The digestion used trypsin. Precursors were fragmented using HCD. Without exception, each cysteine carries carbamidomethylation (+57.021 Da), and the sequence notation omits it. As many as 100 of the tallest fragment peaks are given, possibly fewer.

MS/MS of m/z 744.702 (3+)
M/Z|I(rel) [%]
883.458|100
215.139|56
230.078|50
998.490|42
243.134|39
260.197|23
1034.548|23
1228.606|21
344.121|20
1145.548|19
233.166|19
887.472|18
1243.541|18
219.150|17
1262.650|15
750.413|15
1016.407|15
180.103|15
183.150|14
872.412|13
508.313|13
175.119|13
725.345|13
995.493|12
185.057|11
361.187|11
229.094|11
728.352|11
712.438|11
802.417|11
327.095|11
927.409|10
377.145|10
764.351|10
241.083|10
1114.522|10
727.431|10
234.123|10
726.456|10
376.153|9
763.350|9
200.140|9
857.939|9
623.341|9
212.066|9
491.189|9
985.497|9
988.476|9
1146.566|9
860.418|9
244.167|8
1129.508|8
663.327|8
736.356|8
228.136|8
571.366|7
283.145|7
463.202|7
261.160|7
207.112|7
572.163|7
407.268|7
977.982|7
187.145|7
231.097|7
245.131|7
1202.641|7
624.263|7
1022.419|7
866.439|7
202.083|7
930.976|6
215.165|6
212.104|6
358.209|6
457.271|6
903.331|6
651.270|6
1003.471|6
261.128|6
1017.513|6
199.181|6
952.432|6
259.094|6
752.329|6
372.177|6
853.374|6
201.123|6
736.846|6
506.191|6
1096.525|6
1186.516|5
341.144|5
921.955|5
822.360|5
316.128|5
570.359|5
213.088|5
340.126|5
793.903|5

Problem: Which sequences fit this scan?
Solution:
  IEEEQNNLDIFHYNNVLK (99%)

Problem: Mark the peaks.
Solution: 260.197 -> y2 +LK; 750.413 -> y6; 887.472 -> y7 +H; 1034.548 -> y8 +F; 1262.650 -> y10 +DI; 802.417 -> y13²⁺ +NNL; 866.439 -> y14²⁺ +Q; 930.976 -> y15²⁺ +E; 995.493 -> y16²⁺ +E; 243.134 -> b2 +IE; 372.177 -> b3 +E; 1017.513 -> y8-NH3; 793.903 -> y13-NH3²⁺; 857.939 -> y14-NH3²⁺; 921.955 -> y15-H2O²⁺; 952.432 -> b8-H2O; 215.139 -> a2
Further peaks fit a co-eluting peptide: DNNFDPYDTFIK (2+, m/z 744.84): 230.078 -> b2; 344.121 -> b3; 407.268 -> y3; 491.189 -> b4; 508.313 -> y4; 623.341 -> y5; 883.458 -> y7; 998.490 -> y8; 1145.548 -> y9